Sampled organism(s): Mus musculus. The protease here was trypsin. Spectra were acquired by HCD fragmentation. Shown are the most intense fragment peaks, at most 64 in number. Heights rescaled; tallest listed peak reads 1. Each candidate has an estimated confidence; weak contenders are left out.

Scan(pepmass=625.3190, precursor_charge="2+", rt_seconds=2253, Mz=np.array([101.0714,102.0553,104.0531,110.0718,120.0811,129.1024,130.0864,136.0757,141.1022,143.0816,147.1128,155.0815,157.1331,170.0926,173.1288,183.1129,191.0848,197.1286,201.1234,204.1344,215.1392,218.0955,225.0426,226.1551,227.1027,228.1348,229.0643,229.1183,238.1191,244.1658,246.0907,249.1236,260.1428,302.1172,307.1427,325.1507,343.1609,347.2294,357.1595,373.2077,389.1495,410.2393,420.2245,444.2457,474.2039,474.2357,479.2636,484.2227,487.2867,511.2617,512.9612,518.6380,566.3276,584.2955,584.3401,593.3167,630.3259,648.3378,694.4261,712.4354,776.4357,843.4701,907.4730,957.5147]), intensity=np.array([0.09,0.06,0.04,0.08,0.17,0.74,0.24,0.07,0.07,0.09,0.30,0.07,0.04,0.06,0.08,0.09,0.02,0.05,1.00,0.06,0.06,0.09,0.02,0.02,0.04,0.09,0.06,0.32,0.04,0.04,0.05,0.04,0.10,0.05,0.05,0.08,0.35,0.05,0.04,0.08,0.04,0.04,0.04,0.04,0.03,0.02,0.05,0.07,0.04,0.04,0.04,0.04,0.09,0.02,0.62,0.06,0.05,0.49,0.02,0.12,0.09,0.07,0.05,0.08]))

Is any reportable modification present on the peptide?
Yes, the peptide carries oxidation on M8.

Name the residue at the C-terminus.
Lysine (K)

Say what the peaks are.
y1 147.1128
y3 347.2294
y6 648.3378
y7 776.4357
y8 907.4730
y9 2+ 511.2617
b2 229.1183
b3 343.1609
b4 474.2039
y1-H2O 129.1024
y1-NH3 130.0864
y5-CH4SO 487.2867
y6-CH4SO 584.3401
y6-H2O 630.3259
y7-CH4SO 712.4354
y8-CH4SO 843.4701
y9-CH4SO 957.5147
y9-CH4SO 2+ 479.2636
b3-H2O 325.1507
a2 201.1234
prec-CH4SO 2+ 593.3167
int PG 155.0815
int NM-CO 218.0955
int KP 226.1551
int LN 228.1348
int NM 246.0907
int MK 260.1428
int PGM(ox) 302.1172
int PGM(ox)S 389.1495
imm. M 104.0531

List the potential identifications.
DLNMKPGM(ox)SLK (confident)

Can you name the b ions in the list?
b2, b3 and b4.